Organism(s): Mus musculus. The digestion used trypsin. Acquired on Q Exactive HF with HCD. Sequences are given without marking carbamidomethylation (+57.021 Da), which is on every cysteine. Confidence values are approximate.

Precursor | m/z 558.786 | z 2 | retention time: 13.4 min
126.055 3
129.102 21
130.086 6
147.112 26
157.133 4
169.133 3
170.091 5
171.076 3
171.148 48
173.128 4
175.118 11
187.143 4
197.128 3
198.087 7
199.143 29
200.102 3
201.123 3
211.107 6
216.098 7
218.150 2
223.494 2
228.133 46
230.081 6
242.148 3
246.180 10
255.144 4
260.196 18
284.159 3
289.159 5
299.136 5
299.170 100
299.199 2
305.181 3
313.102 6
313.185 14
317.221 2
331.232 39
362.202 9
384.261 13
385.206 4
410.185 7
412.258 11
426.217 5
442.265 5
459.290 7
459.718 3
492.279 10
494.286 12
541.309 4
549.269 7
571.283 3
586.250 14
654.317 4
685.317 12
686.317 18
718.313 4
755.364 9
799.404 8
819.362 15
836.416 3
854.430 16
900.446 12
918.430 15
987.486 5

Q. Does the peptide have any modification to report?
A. Yes, this peptide has oxidation on M5.

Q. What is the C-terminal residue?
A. Lysine, written K.

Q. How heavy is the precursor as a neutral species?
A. Take the m/z, subtract 1.00728, multiply what remains by 2, and you get 1115.557 Da.

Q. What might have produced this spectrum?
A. VVVTM(+15.99)EHSAK - 99%

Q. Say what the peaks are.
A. y1-18 at 129.102 | y1-17 at 130.086 | y1 at 147.112 | a2 at 171.148 | b2 at 199.143 | y2-17 at 201.123 | y2 at 218.150 | y3 at 305.181 | y7^2+ at 410.185 | y8^2+ at 459.718 | y5 at 571.283 | y6-64 at 654.317 | y6 at 718.313 | y7-64 at 755.364 | y7 at 819.362 | y8-64 at 854.430 | y8 at 918.430

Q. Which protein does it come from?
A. Succinyl-CoA:3-ketoacid coenzyme A transferase 1, mitochondrial (Oxct1, Q9D0K2), residues 437 to 446.

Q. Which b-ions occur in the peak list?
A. b2.